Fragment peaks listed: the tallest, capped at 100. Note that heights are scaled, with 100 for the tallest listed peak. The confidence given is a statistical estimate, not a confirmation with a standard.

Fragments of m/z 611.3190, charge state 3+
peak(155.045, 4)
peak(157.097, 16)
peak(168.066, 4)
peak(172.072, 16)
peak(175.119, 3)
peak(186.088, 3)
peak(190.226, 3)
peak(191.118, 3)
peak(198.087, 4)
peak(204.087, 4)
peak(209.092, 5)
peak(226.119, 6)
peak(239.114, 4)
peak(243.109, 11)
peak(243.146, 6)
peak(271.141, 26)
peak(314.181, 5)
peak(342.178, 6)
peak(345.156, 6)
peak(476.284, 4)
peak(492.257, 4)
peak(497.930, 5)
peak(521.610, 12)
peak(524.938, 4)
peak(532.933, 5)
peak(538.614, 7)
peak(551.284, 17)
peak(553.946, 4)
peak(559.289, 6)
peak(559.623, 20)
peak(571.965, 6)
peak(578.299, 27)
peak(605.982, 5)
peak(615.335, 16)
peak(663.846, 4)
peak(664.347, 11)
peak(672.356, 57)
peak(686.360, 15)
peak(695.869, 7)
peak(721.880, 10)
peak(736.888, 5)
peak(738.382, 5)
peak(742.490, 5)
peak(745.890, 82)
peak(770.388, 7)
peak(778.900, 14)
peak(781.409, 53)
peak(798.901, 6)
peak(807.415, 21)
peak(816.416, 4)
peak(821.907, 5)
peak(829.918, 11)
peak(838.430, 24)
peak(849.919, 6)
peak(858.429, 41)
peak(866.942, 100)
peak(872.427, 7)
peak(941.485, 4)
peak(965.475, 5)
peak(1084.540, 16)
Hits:
  VGNAFNKPQSRRELDT (90%)
Mods: none; Mass error: +0.8 ppm; Intensity explained: 64%; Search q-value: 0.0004; Neutral mass: 1830.935 Da
Peaks accounted for:
157.097: b(2)
172.072: int. GN
186.088: int. NA
226.119: int. PQ
243.109: int. GNA
243.146: a(3)
271.141: b(3)
314.181: a(4)
342.178: b(4)
551.284: y(9)²⁺
559.289: y(14)³⁺
578.299: y(15)³⁺
615.335: y(10)²⁺
663.846: y(11)-NH3²⁺
672.356: y(11)²⁺
736.888: y(12)-H2O²⁺
745.890: y(12)²⁺
781.409: y(13)²⁺
829.918: y(14)-NH3²⁺
838.430: y(14)²⁺
866.942: y(15)²⁺
1084.540: y(9)-NH3

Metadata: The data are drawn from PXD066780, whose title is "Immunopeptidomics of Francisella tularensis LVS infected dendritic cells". A protease was not used on the sample before the peptides were measured. The instrument used was Q Exactive.